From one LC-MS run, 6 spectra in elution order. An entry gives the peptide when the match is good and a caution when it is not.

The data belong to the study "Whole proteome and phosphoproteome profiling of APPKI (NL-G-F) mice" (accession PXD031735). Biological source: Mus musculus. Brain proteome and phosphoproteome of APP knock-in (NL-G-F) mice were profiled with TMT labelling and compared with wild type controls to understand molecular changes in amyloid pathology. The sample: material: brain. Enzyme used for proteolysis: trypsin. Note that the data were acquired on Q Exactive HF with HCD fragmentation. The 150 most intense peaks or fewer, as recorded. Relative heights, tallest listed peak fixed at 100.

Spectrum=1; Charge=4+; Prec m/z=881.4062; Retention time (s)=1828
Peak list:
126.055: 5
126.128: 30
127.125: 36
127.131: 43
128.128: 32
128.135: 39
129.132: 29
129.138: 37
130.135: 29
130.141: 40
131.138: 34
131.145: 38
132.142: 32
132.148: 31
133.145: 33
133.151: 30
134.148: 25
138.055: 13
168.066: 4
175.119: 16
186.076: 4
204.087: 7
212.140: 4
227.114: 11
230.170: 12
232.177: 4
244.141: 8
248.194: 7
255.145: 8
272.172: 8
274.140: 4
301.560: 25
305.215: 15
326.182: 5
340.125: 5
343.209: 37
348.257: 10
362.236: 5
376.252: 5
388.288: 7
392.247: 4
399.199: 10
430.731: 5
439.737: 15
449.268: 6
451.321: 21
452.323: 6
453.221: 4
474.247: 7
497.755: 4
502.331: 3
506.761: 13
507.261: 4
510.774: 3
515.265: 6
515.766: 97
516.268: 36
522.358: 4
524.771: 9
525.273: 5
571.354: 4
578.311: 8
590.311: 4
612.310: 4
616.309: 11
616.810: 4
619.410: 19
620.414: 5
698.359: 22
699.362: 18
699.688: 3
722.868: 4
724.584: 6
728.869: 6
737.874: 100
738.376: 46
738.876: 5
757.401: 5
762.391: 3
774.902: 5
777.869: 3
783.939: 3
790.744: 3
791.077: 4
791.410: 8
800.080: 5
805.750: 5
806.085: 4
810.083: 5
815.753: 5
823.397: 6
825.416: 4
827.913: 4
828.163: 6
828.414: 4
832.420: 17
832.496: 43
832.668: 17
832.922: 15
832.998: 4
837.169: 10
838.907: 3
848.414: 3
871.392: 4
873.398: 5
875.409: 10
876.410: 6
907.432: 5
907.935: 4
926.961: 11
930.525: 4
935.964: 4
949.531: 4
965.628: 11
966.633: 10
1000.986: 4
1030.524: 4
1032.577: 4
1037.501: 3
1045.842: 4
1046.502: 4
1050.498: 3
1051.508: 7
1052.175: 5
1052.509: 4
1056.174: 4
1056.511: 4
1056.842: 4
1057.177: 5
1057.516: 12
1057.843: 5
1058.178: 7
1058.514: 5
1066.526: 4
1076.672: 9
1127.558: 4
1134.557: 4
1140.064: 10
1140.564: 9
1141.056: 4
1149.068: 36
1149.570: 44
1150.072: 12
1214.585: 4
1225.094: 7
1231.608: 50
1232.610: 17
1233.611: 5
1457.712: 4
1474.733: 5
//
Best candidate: [+304.2071]-GSES[+79.9663]GRST[+79.9663]PSLSVHSDSRPPSSTYQQAPR
Assignment confidence: outside chance
Close rivals: [+304.2071]-GSESGRS[+79.9663]T[+79.9663]PSLSVHSDSRPPSSTYQQAPR (outside chance); [+304.2071]-GSESGRS[+79.9663]TPSLS[+79.9663]VHSDSRPPSSTYQQAPR (outside chance); [+304.2071]-GSESGRS[+79.9663]TPS[+79.9663]LSVHSDSRPPSSTYQQAPR (outside chance)
Measured neutral mass: 3521.596 Da
What each peak is (best match): 737.87: y13(2+) | 1231.61: y11 | 738.38: y13(2+) iso1 | 1149.57: y21(2+) iso1 | 127.13: reporter | 130.14: reporter | 128.14: reporter | 131.15: reporter | 343.21: y3 | 129.14: reporter | 127.13: reporter | 1149.07: y21(2+) | 131.14: reporter | 133.15: reporter | 128.13: reporter | 132.14: reporter | 132.15: reporter | 126.13: reporter | 133.15: reporter | 129.13: reporter | 130.14: reporter | 134.15: reporter | 1232.61: y11 iso1 | 175.12: y1 | 305.22: intact tag | 1150.07: y21(2+) iso2 | 616.31: y11(2+) | 1140.06: y21-18(2+) | 1140.56: y21-18(2+) iso1 | 255.15: y2-17 | 578.31: b3 | 272.17: y2 | 474.25: b7-98(2+) | 728.87: y13-18(2+) | 449.27: b2 | 907.43: y16(2+) | 738.88: y13(2+) iso2 | 362.24: b1 | 1474.73: y13 | 326.18: y3-17 | 430.73: b6-98(2+) | 340.13: int. HSD | 1233.61: y11 iso2 | 1134.56: y10 | 1457.71: y13-17 | 1214.59: y11-17 | 1141.06: y21-18(2+) iso2 | 616.81: y11(2+) iso1 | 907.94: y16(2+) iso1 | 762.39: y6 | 838.91: y15(2+) | 1037.50: y9

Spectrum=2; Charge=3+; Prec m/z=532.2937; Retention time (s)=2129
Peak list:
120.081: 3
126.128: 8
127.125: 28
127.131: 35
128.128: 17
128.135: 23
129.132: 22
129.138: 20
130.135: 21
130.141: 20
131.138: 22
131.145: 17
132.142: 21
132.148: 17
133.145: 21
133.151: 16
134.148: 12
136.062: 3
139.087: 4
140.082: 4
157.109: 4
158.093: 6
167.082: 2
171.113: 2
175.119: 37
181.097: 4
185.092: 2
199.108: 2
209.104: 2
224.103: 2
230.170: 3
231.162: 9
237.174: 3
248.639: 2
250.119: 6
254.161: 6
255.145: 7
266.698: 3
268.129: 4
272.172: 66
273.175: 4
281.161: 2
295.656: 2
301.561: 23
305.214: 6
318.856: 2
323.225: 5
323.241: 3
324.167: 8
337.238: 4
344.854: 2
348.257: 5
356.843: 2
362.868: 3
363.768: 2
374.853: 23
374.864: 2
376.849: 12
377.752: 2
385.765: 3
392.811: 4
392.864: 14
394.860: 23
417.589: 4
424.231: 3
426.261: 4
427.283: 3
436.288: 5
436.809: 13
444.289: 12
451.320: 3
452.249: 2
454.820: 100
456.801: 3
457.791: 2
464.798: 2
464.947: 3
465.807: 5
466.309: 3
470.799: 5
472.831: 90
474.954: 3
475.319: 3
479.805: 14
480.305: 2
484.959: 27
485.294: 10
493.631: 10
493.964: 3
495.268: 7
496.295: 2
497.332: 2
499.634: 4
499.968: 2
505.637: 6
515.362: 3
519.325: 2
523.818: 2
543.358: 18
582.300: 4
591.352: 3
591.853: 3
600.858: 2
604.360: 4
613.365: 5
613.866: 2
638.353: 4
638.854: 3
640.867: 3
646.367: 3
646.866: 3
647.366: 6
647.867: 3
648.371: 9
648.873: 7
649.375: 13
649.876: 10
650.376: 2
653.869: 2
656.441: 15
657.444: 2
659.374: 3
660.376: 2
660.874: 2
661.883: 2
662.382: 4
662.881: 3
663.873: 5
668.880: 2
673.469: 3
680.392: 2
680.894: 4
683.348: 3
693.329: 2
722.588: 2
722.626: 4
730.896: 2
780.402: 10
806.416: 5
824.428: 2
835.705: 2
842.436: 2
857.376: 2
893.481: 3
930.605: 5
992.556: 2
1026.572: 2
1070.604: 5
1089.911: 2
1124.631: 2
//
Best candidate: [+304.2071]-RVLPTSPTS[+79.9663]PR
Assignment confidence: favoured
Close rivals: [+304.2071]-RVLPTS[+79.9663]PTSPR (outside chance)
Protein: SH3 and multiple ankyrin repeat domains protein 1 (Shank1, D3YZU1)
Protein positions: 1531-1541
Measured neutral mass: 1593.859 Da
What each peak is (best match): 272.17: y2 | 175.12: y1 | 127.13: reporter | 127.13: reporter | 128.14: reporter | 129.13: reporter | 131.14: reporter | 132.14: reporter | 130.14: reporter | 133.15: reporter | 129.14: reporter | 130.14: reporter | 543.36: b2-17 | 131.15: reporter | 132.15: reporter | 128.13: reporter | 133.15: reporter | 656.44: b3-17 | 479.81: b6(2+) | 134.15: reporter | 231.16: b1(2+) | 126.13: reporter | 255.15: y2-17 | 158.09: y1-17 | 305.21: intact tag | 254.16: y2-18 | 436.29: b5(2+) | 470.80: b6-18(2+) | 613.37: b9-98(2+) | 499.63: parent-98(3+) | 337.24: b3(2+) | 273.18: y2 iso1 | 157.11: y1-18 | 427.28: b5-18(2+) | 673.47: b3 | 385.77: b4(2+) | 657.44: b3-17 iso1 | 824.43: y8-98 | 480.31: b6(2+) iso1 | 499.97: parent-98(3+) iso1 | 519.33: b7-18(2+) | 613.87: b9-98(2+) iso1

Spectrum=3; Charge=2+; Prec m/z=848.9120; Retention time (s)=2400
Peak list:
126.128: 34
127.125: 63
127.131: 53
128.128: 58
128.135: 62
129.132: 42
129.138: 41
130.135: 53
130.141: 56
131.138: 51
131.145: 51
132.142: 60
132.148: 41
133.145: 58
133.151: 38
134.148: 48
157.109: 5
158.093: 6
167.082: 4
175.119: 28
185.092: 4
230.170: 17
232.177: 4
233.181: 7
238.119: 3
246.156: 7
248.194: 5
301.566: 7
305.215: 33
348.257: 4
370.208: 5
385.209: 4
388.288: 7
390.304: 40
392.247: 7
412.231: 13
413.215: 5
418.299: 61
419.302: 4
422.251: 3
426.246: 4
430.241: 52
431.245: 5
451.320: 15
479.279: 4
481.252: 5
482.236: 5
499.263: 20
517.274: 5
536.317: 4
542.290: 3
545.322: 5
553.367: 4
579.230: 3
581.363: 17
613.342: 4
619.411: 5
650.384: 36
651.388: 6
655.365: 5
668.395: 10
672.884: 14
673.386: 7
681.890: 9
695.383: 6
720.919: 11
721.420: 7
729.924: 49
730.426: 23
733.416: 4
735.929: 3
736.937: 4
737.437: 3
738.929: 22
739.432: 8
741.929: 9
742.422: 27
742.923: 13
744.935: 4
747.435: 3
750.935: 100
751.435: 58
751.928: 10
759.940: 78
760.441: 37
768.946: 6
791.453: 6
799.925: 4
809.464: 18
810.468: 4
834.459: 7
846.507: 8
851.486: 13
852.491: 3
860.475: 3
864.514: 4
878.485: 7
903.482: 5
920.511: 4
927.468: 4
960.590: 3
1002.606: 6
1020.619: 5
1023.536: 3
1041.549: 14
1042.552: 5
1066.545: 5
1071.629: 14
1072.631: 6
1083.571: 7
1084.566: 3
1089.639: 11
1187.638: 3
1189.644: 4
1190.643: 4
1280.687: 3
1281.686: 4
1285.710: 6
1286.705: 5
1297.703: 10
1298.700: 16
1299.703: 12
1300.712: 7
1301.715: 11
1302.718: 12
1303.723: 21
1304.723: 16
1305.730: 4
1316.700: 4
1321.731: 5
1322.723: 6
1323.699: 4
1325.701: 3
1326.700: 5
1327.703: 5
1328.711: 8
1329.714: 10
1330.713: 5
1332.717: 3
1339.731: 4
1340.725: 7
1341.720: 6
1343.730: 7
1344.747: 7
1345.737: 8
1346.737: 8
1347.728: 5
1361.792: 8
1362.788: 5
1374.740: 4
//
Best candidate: [+304.2071]-IYS[+79.9663]PVRS[+79.9663]PSAR
Assignment confidence: secure
Precursor error: +1.4 ppm
Cleavages seen: 5 of 10
Protein: Pleckstrin homology domain-containing family A member 6 (Plekha6, Q7TQG1)
Protein positions: 470-480
Measured neutral mass: 1695.809 Da
Order not fixed by the main ion series: S3-S7, P8-S9
What each peak is: 127.13: reporter | 128.14: reporter | 418.30: b1 | 132.14: reporter | 133.15: reporter | 128.13: reporter | 130.14: reporter | 127.13: reporter | 130.14: reporter | 430.24: y4 | 131.14: reporter | 131.15: reporter | 134.15: reporter | 129.13: reporter | 132.15: reporter | 129.14: reporter | 390.30: a1 | 133.15: reporter | 650.38: b3-98 | 126.13: reporter | 305.22: intact tag | 175.12: y1 | 499.26: y5-98 | 581.36: b2 | 412.23: y4-18 | 851.49: y8-98 | 846.51: b5-98 | 246.16: y2 | 158.09: y1-17 | 1002.61: b6-98 | 651.39: b3-98 iso1 | 157.11: y1-18 | 413.22: y4-17 | 431.25: y4 iso1 | 655.37: y6-98 | 419.30: b1 iso1 | 553.37: a2 | 799.93: parent-98(2+) | 426.25: y8-98(2+) | 747.44: b4-98 | 852.49: y8-98 iso1 | 579.23: y5-18

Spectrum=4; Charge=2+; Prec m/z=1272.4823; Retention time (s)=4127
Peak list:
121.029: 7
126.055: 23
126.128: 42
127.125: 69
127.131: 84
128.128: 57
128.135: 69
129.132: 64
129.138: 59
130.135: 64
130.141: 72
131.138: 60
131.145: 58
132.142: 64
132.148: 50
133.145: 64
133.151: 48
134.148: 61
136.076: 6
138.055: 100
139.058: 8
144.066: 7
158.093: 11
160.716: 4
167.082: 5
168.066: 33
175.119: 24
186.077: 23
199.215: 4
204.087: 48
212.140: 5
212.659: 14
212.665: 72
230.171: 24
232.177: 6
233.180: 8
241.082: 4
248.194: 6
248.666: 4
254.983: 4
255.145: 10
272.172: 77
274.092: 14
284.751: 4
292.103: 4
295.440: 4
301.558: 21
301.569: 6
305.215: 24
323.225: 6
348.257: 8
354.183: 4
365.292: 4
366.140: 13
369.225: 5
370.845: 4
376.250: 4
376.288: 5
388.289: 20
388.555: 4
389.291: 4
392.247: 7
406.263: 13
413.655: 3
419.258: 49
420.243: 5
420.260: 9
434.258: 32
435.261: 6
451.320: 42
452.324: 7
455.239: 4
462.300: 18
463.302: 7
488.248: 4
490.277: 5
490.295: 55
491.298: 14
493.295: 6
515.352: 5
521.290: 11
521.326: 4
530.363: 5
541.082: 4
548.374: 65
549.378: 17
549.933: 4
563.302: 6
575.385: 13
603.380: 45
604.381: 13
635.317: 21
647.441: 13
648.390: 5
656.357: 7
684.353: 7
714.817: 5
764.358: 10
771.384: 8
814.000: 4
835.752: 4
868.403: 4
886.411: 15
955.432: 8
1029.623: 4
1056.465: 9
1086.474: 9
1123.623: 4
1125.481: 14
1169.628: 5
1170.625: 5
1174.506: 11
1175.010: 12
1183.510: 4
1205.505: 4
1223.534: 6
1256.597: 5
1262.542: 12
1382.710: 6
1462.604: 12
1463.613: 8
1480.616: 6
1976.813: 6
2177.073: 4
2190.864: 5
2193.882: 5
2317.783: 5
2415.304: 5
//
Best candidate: [+304.2071]-ESYSDS[+79.9663]MHS[+79.9663]YEEFSEPR
Assignment confidence: secure
Precursor error: -2.4 ppm
Cleavages seen: 11 of 16
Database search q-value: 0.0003
Protein: Protein unc-13 homolog A (Unc13a, Q4KUS2)
Protein positions: 236-252
Measured neutral mass: 2542.950 Da
Order not fixed by the main ion series: S6-S9, Y10-E11, S14-E15
What each peak is: 127.13: reporter | 272.17: y2 | 130.14: reporter | 127.13: reporter | 128.14: reporter | 133.15: reporter | 132.14: reporter | 129.13: reporter | 130.14: reporter | 134.15: reporter | 131.14: reporter | 129.14: reporter | 131.15: reporter | 128.13: reporter | 132.15: reporter | 133.15: reporter | 126.13: reporter | 434.26: b1 | 305.22: intact tag | 175.12: y1 | 635.32: y5 | 886.41: b5 | 1125.48: y9-98 | 406.26: a1 | 1262.54: y10-98 | 521.29: b2 | 158.09: y1-17 | 764.36: y6 | 255.15: y2-17 | 1056.47: y8 | 1086.47: b7-98 | 771.38: b4 | 955.43: b6-98 | 684.35: b3 | 656.36: a3 | 493.30: a2 | 136.08: imm. Y | 435.26: b1 iso1 | 1223.53: b8-98 | 868.40: b5-18 | 488.25: y4

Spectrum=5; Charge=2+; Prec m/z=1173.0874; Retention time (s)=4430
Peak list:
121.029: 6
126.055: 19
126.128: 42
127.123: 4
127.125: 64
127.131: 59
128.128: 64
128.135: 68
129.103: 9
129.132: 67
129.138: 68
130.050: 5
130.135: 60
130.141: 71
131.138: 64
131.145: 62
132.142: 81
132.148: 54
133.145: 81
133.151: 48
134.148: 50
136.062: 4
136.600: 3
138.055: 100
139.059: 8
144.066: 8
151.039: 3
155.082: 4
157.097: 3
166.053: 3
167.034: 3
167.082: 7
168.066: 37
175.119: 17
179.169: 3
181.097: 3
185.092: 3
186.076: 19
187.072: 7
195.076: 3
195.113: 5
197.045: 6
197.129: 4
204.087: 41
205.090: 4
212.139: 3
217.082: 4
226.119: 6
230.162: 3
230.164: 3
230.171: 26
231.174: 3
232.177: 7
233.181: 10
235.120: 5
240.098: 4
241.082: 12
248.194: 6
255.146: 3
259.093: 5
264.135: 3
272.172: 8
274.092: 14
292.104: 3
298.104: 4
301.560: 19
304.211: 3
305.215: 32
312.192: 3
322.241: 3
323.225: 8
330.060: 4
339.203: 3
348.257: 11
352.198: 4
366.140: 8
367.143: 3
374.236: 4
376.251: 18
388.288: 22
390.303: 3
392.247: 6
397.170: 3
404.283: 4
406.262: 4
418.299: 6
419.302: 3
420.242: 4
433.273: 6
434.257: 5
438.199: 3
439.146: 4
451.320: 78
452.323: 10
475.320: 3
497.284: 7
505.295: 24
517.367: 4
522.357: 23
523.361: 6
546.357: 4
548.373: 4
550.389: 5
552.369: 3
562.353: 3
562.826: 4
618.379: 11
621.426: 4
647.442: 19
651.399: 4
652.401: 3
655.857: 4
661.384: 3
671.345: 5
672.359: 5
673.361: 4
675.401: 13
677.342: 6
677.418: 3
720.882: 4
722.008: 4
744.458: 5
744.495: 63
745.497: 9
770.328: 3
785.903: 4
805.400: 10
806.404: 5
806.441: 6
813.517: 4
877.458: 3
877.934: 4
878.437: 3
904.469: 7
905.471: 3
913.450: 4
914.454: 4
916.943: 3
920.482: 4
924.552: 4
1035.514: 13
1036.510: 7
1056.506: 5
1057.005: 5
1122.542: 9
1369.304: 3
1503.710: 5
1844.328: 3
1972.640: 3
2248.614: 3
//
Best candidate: [+304.2071]-AELGMNDSPSQS[+79.9663]PPVK[+304.2071]
Assignment confidence: probable
Close rivals: [+304.2071]-AELGMNDSPS[+79.9663]QSPPVK[+304.2071] (outside chance)
Precursor error: -1.2 ppm
Cleavages seen: 12 of 15
Measured neutral mass: 2344.160 Da
Order not fixed by the main ion series: P9-S12
What each peak is (best match): 133.15: reporter | 132.14: reporter | 451.32: y1 | 130.14: reporter | 129.14: reporter | 128.14: reporter | 129.13: reporter | 128.13: reporter | 131.14: reporter | 127.13: reporter | 744.50: y4 | 131.15: reporter | 130.14: reporter | 127.13: reporter | 132.15: reporter | 134.15: reporter | 133.15: reporter | 126.13: reporter | 305.22: intact tag | 505.30: b2 | 647.44: y3 | 376.25: b1 | 675.40: b4 | 1035.51: b7 | 348.26: a1 | 618.38: b3 | 452.32: y1 iso1 | 745.50: y4 iso1 | 1122.54: b8 | 1036.51: b7 iso1 | 806.44: b5 | 550.39: y2 | 1503.71: b12-98 | 813.52: y5-98 | 127.12: reporter | 920.48: b6

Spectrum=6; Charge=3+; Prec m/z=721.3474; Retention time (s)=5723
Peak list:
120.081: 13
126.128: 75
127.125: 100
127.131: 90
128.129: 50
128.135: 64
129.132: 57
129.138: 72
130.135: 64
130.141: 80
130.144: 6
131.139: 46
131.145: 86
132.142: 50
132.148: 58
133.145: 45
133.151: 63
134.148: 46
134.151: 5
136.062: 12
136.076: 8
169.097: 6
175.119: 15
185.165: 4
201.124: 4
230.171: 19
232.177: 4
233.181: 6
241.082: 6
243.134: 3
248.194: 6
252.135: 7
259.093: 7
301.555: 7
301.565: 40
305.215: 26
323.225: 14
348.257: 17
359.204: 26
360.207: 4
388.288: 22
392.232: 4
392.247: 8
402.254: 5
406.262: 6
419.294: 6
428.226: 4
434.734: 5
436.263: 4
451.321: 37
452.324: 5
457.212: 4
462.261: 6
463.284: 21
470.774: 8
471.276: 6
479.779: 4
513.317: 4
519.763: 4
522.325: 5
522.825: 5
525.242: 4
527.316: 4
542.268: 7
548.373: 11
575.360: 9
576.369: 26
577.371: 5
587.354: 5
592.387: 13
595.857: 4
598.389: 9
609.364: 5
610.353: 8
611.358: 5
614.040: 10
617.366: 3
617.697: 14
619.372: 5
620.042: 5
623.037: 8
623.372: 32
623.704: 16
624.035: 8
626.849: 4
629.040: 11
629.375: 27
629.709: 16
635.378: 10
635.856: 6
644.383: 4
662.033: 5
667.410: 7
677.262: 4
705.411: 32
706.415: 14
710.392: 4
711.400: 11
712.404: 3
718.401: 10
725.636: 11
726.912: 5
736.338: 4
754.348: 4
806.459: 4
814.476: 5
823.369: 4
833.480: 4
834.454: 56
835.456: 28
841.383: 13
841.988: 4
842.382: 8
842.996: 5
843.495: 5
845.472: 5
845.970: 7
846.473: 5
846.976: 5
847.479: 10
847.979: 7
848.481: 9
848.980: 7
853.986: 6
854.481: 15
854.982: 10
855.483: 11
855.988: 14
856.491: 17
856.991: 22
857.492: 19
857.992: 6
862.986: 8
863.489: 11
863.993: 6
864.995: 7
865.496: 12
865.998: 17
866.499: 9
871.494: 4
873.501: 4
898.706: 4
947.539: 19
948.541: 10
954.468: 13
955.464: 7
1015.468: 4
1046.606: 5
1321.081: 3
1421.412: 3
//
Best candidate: [+304.2071]-TGLEELVLSEM[+15.9949]NS[+79.9663]PSR
Assignment confidence: probable
Precursor error: -4.4 ppm
Cleavages seen: 9 of 15
Protein: GRIP1-associated protein 1 (Gripap1, Q8VD04)
Protein positions: 608-623
Measured neutral mass: 2161.020 Da
Order not fixed by the main ion series: L8-S13, P14-S15
What each peak is: 127.13: reporter | 127.13: reporter | 131.15: reporter | 130.14: reporter | 126.13: reporter | 129.14: reporter | 128.14: reporter | 130.14: reporter | 133.15: reporter | 132.15: reporter | 129.13: reporter | 834.45: b5 | 132.14: reporter | 128.13: reporter | 131.14: reporter | 134.15: reporter | 133.15: reporter | 705.41: b4 | 835.46: b5 iso1 | 359.20: y3 | 305.22: intact tag | 576.37: b3 | 463.28: b2 | 947.54: b6 | 175.12: y1 | 706.42: b4 iso1 | 841.38: y14-18(2+) | 548.37: a3 | 948.54: b6 iso1 | 542.27: y5-98 | 406.26: b1 | 130.14: reporter | 577.37: b3 iso1 | 134.15: reporter | 1046.61: b7 | 360.21: y3 iso1 | 428.23: y4-98 | 806.46: a5